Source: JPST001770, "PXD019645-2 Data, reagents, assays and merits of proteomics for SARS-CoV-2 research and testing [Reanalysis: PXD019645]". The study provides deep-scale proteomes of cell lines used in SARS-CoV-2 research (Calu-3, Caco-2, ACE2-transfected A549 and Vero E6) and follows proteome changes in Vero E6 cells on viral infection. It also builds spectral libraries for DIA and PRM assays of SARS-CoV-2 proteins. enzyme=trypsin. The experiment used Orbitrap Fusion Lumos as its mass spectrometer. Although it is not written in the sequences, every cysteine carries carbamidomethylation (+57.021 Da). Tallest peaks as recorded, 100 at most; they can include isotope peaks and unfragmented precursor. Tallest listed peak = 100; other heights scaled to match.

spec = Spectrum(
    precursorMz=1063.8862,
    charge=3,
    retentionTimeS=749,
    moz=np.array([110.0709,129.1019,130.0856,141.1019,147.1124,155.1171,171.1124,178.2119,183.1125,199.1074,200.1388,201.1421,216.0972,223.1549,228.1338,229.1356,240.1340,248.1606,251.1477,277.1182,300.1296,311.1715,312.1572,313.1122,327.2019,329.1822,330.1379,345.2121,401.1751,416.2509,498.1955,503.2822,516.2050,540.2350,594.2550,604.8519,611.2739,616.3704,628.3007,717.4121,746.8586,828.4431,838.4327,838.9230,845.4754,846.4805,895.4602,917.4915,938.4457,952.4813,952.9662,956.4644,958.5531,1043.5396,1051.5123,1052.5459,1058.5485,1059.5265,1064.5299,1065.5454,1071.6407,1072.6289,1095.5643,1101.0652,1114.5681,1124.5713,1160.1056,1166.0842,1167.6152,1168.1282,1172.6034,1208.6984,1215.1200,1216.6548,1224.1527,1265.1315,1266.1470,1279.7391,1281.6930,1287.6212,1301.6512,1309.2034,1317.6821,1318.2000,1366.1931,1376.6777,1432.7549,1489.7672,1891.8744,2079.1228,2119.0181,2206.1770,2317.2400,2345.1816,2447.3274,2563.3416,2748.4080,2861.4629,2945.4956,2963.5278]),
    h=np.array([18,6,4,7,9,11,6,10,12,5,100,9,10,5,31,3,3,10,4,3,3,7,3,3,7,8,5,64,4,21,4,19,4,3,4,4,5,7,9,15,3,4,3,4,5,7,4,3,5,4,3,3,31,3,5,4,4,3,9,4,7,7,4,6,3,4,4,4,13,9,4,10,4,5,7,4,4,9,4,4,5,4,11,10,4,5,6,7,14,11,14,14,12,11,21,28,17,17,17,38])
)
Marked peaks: 147.1124 -> y1 +K; 248.1606 -> y2 +T; 345.2121 -> y3 +P; 416.2509 -> y4 +A; 503.2822 -> y5 +S; 616.3704 -> y6 +L; 717.4121 -> y7 +T; 845.4754 -> y8 +Q; 958.5531 -> y9 +L; 1071.6407 -> y10 +I; 1208.6984 -> y11 +H; 604.8519 -> y11 2+; 1279.7391 -> y12 +A; 2206.1770 -> y20; 1167.6152 -> y21 2+ +Q; 2447.3274 -> y22 +I; 1224.1527 -> y22 2+; 1281.6930 -> y23 2+ +D; 2861.4629 -> y26 +NNA; 228.1338 -> b2 +NI; 329.1822 -> b3 +T; 628.3007 -> b6 +NNA; 2119.0181 -> b19; 2345.1816 -> b21 +IL; 129.1019 -> y1-H2O; 130.0856 -> y1-NH3; 327.2019 -> y3-H2O; 828.4431 -> y8-NH3; 2317.2400 -> y21-NH3; 2945.4956 -> y27-NH3; 311.1715 -> b3-H2O; 312.1572 -> b3-NH3; 540.2350 -> b5-NH3; 611.2739 -> b6-NH3; 200.1388 -> a2; 171.1124 -> int. VA; 199.1074 -> int. PT; 216.0972 -> int. TN; 223.1549 -> int. HI-CO; 251.1477 -> int. HI; 300.1296 -> int. NNA; 330.1379 -> int. TNN; 401.1751 -> int. TNNA; 110.0709 -> imm(H); 201.1421 -> a2 isotope; 229.1356 -> b2 isotope
Best hit: NITNNADIQQMNRPSNVAHILQTLSAPTK
Reliability: 99%
Modified residues: none; Theoretical neutral mass: 3188.6360 Da; Error: +0.2 ppm; Matched intensity: 63%; Bond coverage: 18 of 28; Precursor neutral mass: 3188.637 Da